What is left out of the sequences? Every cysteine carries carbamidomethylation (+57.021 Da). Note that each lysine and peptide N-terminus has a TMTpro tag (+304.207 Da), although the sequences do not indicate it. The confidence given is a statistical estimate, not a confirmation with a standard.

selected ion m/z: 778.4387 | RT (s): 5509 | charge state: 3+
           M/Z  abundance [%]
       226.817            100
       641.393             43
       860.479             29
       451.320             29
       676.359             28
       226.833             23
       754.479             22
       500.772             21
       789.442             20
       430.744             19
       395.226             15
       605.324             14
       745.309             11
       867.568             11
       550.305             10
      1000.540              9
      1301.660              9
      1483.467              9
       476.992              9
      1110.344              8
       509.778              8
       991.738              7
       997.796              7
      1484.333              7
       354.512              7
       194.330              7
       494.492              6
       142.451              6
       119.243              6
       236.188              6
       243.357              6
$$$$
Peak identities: y1 451.320; y2 641.393; y3 754.479; y4 867.568; b3 605.324; b4 676.359; b5 789.442; b6 860.479; b8-H2O 1000.540; b11-H2O 1301.660
Suggested sequence: DGQALAGTVDSFLLW[Trp->Kynurenin]K [0.90]
Modifications: oxidation to kynurenine on W15 | Molecular formula: C94[13C]14H171N21[15N]4O31 | Error: +0.8 ppm | Explained intensity: 42% | Cleavages seen: 8 of 15 | From protein: Glycerol kinase (glpK, Q6MJQ2) | Position in protein: 158-173 | Protein's organism: Bdellovibrio bacteriovorus

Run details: Protease for the digest: trypsin. Instrument = Orbitrap Fusion Lumos.